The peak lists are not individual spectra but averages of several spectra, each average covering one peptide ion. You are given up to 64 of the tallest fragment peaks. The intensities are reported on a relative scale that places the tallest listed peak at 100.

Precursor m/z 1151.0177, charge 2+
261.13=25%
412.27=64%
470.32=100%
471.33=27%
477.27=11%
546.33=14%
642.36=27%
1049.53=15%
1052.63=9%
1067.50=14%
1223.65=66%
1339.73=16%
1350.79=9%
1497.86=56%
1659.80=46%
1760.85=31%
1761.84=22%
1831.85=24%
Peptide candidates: {"PWWATYGTDGGGEC(+57.02)GIPYSVK": "90%"}
Chemical formula: C105H145N25O32S
Calculated monoisotopic mass: 2300.0208 Da
Bonds covered: 5 of 20
Residues whose order the peaks leave open: P1-W3, Y6-D9, E13-K21
Fragment annotation:
261.13=25% [?]
412.27=64% [?]
470.32=100% [b3]
471.33=27% [b3 13C]
477.27=11% [?]
546.33=14% [y10-H2O++]
642.36=27% [b5]
1049.53=15% [?]
1052.63=9% [y9]
1067.50=14% [?]
1223.65=66% [y12]
1339.73=16% [?]
1350.79=9% [?]
1497.86=56% [?]
1659.80=46% [y16]
1760.85=31% [y17]
1761.84=22% [y17 13C]
1831.85=24% [y18]

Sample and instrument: This one is from Zea mays. Fragmentation method: HCD. Expect fragment mass errors of up to 0.5 m/z.